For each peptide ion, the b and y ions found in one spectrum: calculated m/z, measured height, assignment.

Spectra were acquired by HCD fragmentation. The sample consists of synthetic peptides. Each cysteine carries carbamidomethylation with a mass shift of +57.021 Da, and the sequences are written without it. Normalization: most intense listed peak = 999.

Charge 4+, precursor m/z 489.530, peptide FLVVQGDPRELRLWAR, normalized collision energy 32
175.12 [60] y1
261.16 [200] b2
360.23 [50] b3
399.57 [949] y9³⁺
407.76 [230] y6²⁺
432.24 [10] y3
456.92 [20] y11³⁺
472.28 [10] y7²⁺
499.61 [110] y12³⁺
532.63 [400] y13³⁺
545.32 [20] y4
565.65 [999] y14³⁺
598.85 [230] y9²⁺
603.35 [200] y15³⁺
684.88 [30] y11²⁺
748.91 [40] y12²⁺
798.44 [20] y13²⁺

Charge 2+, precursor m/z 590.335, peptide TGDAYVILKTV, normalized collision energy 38
118.09 [50] y1
159.08 [360] b2
219.13 [210] y2
274.10 [999] b3
345.14 [290] b4
347.23 [539] y3
460.31 [170] y4
508.20 [160] b5
573.40 [160] y5
607.27 [130] b6
672.47 [170] y6
720.36 [80] b7
835.53 [60] y7
961.54 [70] b9

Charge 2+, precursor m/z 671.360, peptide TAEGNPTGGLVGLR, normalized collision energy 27
173.09 [160] b2
175.12 [30] y1
302.13 [80] b3
345.22 [100] y3
359.16 [30] b4
435.26 [200] y9²⁺
444.29 [50] y4
473.20 [150] b5
492.29 [30] y10²⁺
557.38 [20] y5
570.25 [10] b6
585.32 [50] y12²⁺
614.40 [60] y6
620.84 [10] y13²⁺
772.47 [80] y8
869.52 [999] y9
983.56 [70] y10
1040.58 [160] y11
1169.63 [60] y12

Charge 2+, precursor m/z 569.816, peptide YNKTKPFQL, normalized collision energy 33
132.10 [130] y1
260.16 [340] y2
278.11 [430] b2
366.71 [20] b6²⁺
367.22 [20] y6²⁺
406.21 [140] b3
407.23 [80] y3
431.26 [130] y7²⁺
440.24 [130] b7²⁺
488.28 [330] y8²⁺
504.28 [999] y4
507.26 [220] b4
632.38 [350] y5
635.35 [100] b5
733.42 [699] y6
861.52 [839] y7
879.47 [160] b7
975.56 [180] y8
1007.53 [50] b8